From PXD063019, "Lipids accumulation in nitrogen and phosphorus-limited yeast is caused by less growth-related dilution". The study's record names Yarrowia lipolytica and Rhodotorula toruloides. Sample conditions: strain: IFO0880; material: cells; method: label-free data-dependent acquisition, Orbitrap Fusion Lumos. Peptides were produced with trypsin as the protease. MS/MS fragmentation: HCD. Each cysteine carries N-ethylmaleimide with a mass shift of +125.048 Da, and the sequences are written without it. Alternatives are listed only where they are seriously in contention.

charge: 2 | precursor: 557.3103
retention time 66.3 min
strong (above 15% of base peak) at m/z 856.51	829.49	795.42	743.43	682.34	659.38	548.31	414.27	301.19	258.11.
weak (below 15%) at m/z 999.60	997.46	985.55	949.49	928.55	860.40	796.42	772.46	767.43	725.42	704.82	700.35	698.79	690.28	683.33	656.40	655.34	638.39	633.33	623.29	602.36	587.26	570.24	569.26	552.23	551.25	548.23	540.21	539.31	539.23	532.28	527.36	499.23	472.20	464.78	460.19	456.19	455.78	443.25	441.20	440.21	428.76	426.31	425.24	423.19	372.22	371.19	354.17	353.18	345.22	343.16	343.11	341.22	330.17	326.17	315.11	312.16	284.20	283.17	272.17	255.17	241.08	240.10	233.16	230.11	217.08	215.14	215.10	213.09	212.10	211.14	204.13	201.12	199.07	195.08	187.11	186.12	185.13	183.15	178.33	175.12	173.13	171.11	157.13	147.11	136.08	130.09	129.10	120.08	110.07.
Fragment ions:
y1 +K: 147.11
y2 +G: 204.13
y3 +P: 301.19
y4 +L: 414.27
y5 +I: 527.36
y6 +E: 656.40
y7 +S: 743.43
y7++: 372.22
y8 +I: 856.51
y8++: 428.76
y9 +E: 985.55
b2 +QE: 258.11
b3 +I: 371.19
b5 +SE: 587.26
b6 +I: 700.35
y1-H2O: 129.10
y1-NH3: 130.09
y2-H2O: 186.12
y2-NH3: 187.11
y3-H2O: 283.17
y6-H2O: 638.39
y7-H2O: 725.42
b2-H2O: 240.10
b2-NH3: 241.08
b3-H2O: 353.18
b3-NH3: 354.17
b4-H2O: 440.21
b4-NH3: 441.20
b5-H2O: 569.26
b5-NH3: 570.24
b6-H2O: 682.34
b6-NH3: 683.33
b7-H2O: 795.42
a2: 230.11
precursor-H2O++: 548.31
internal-IS-CO: 173.13
internal-LP-CO: 183.15
internal-SE-H2O: 199.07
internal-IS: 201.12
internal-LP: 211.14
internal-SE: 217.08
internal-EIS-H2O: 312.16
internal-EIS: 330.17
internal-ISEI: 443.25
First choice: QEISEILPGK
Confidence: confident
Precursor error: -1.5 ppm
Share of listed intensity explained: 69%
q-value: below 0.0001
Neutral mass: 1112.606 Da
Peptide ends: one end was not made by the enzyme
Stretches of unproven order: none